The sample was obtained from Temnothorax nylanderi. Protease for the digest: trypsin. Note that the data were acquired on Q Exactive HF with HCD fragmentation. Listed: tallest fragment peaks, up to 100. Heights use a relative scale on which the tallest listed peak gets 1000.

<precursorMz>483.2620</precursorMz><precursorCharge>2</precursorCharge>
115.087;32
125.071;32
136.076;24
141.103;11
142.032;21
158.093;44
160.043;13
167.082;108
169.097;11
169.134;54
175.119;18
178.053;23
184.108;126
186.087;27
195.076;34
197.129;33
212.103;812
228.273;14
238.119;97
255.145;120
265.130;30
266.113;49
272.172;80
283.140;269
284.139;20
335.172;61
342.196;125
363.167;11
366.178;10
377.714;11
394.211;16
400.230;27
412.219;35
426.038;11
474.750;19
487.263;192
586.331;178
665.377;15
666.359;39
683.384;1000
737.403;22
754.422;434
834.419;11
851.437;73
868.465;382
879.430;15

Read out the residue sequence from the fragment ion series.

For the precursor at m/z 483.2620 in charge state 2+, the neutral mass is 964.509 Da.

For the y series, read from the C-terminus and start from water plus a proton (19.018):
y1 175.119: +156.101 = R
y2 272.172: +97.053 = P
y3 400.230: +128.058 = Q
y4 487.263: +87.033 = S
y5 586.331: +99.068 = V
y6 683.384: +97.053 = P
y7 754.422: +71.038 = A
y8 868.465: +114.043 = N
Subtract the last y ion from the whole peptide (MH+): 97.05 = P

Start at 1.007 (a proton) and follow the b series from the N-terminus:
b2 212.103: +211.096 = a mass that would fit N + P
b3 283.140: +71.037 = A

The peptide that matches is PNAPVSQPR, with a calculated mass of 964.509 Da.

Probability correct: 99%
What each peak is: 175.119 y1 +R, 272.172 y2 +P, 400.230 y3 +Q, 487.263 y4 +S, 586.331 y5 +V, 683.384 y6 +P, 342.196 y6^2, 754.422 y7 +A, 377.714 y7^2, 868.465 y8 +N, 212.103 b2 +PN, 283.140 b3 +A, 158.093 y1-NH3, 665.377 y6-H2O, 666.359 y6-NH3, 851.437 y8-NH3, 195.076 b2-NH3, 265.130 b3-H2O, 266.113 b3-NH3, 363.167 b4-NH3, 184.108 a2, 255.145 a3, 474.750 p-NH3^2, 141.103 AP-CO internal, 169.097 AP internal, 169.134 PV-CO internal, 186.087 NA internal, 197.129 PV internal, 412.219 PVSQ internal